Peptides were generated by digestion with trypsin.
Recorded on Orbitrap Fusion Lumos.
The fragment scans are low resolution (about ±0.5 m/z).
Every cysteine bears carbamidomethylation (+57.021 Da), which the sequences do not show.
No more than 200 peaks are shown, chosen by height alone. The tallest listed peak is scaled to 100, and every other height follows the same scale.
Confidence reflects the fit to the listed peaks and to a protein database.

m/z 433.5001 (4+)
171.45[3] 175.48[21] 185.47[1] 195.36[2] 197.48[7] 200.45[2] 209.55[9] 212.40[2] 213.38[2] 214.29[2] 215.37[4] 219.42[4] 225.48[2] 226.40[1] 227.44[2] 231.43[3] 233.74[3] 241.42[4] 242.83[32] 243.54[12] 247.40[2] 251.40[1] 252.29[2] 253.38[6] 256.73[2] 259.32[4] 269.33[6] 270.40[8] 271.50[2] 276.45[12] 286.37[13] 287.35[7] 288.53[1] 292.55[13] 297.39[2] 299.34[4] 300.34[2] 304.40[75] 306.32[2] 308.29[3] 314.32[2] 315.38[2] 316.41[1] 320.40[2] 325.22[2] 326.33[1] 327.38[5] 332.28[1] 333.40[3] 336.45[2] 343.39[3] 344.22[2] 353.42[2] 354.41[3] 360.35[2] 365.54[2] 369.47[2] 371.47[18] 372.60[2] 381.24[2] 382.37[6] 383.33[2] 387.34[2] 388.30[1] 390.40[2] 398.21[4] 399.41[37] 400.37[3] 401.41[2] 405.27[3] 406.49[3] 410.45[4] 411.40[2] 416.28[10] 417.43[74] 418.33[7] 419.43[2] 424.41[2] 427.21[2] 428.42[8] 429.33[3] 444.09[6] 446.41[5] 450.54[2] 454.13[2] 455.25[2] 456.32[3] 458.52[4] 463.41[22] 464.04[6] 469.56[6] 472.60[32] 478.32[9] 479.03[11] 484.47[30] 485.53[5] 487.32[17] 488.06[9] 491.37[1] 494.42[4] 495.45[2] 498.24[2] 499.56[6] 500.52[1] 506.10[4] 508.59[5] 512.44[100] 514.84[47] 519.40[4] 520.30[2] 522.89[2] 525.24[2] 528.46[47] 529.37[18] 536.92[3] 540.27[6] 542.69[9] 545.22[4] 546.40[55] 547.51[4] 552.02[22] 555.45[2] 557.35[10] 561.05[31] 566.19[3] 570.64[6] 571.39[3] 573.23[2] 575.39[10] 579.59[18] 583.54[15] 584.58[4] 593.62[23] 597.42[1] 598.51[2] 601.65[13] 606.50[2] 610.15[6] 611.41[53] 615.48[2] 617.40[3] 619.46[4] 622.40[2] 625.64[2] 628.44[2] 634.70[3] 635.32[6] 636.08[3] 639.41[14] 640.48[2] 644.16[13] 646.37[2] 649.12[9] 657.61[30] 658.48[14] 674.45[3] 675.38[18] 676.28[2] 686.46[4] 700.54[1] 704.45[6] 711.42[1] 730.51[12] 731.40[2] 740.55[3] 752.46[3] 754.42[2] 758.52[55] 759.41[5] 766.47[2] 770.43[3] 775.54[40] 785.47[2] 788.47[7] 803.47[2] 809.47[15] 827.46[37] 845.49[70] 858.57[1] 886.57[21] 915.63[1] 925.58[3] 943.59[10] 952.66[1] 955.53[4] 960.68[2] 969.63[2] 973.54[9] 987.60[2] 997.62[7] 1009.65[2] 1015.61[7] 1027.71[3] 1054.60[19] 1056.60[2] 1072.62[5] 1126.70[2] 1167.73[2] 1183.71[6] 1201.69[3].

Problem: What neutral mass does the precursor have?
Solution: Take the m/z, subtract 1.00728, multiply what remains by 4, and you get 1729.971 Da.

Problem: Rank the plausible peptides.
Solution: LREIVFKGIEEIER - 99%

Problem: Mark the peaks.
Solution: [(304.40, "y2"), (417.43, "y3"), (209.55, "y3++"), (546.40, "y4"), (675.38, "y5"), (788.47, "y6"), (845.49, "y7"), (973.54, "y8"), (487.32, "y8++"), (561.05, "y9++"), (809.47, "y13++"), (270.40, "b2"), (399.41, "b3"), (512.44, "b4"), (611.41, "b5"), (758.52, "b6"), (886.57, "b7"), (943.59, "b8"), (472.60, "b8++"), (593.62, "b10++"), (478.32, "y8-H2O++"), (552.02, "y9-H2O++"), (601.65, "y10-H2O++"), (463.41, "b8-H2O++"), (649.12, "b11-H2O++"), (484.47, "a4"), (583.54, "a5"), (730.51, "a6"), (418.33, "y3 isotope"), (547.51, "y4 isotope"), (676.28, "y5 isotope"), (759.41, "b6 isotope")]

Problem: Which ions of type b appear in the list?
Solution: b2, b3, b4, b5, b6, b7, b8 and b10.

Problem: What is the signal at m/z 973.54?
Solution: At m/z 973.54: y8, corresponding to the last 8 residues (KGIEEIER), charge 1+.

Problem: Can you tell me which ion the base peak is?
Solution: m/z 512.44 is labelled b4, which refers to the first 4 residues (LREI), charge 1+.

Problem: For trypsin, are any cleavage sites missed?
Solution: Cleavage was missed after R2 and K7, for a total of 2.